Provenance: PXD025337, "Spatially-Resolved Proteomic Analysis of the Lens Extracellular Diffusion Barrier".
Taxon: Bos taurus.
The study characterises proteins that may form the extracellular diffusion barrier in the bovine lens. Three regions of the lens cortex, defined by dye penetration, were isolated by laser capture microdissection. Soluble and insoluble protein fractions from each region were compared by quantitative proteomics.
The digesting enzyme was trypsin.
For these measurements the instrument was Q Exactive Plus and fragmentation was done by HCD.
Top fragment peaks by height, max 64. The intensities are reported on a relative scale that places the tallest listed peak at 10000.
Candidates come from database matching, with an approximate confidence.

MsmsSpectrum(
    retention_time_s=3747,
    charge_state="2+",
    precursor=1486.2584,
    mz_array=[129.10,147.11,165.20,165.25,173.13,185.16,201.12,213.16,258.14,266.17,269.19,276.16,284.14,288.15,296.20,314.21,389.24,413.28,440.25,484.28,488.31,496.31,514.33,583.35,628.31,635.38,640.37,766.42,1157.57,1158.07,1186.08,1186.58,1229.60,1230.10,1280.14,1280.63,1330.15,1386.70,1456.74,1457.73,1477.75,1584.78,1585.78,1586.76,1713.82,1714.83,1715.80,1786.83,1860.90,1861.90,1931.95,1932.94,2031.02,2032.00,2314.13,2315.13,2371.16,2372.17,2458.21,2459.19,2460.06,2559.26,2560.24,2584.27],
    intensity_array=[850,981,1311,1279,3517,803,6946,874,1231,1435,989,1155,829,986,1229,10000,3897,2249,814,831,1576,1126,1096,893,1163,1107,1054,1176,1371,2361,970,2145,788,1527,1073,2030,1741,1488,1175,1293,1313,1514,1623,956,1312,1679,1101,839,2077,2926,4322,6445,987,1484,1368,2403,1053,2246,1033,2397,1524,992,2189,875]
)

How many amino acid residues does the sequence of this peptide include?
It contains 26 residues.

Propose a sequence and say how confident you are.
SIIVTSGPWVAFEQSNFRGEMFVLEK [0.99]

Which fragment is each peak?
129.10 y1-H2O+; 147.11 y1+; 173.13 a2+; 185.16 int. IV-CO; 201.12 b2+; 213.16 int. IV; 258.14 y2-H2O+; 276.16 y2+; 284.14 int. PW; 288.15 int. VTS; 296.20 b3-H2O+; 314.21 b3+; 389.24 y3+; 413.28 b4+; 488.31 y4+; 496.31 b5-H2O+; 514.33 b5+; 583.35 b6-H2O+; 635.38 y5+; 640.37 b7-H2O+; 766.42 y6+; 1157.57 y19++; 1158.07 y19++ M+1; 1186.08 y20++; 1186.58 y20++ M+1; 1229.60 y21++; 1230.10 y21++ M+1; 1456.74 y12+; 1457.73 y12+ M+1; 1477.75 p-NH3++; 1584.78 y13+; 1585.78 b15-NH3+; 1713.82 y14+; 1714.83 y14+ M+1; 1860.90 y15+; 1861.90 y15+ M+1; 1931.95 y16+; 2031.02 y17+; 2314.13 y19+; 2315.13 y19+ M+1; 2371.16 y20+; 2372.17 y20+ M+1; 2458.21 y21+; 2459.19 y21+ M+1; 2559.26 y22+

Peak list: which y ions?
y1, y2, y3, y4, y5, y6, y12, y13, y14, y15, y16, y17, y19, y20, y21 and y22.

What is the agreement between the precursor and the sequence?
The expected m/z is 1486.2548, making the error +2.4 ppm.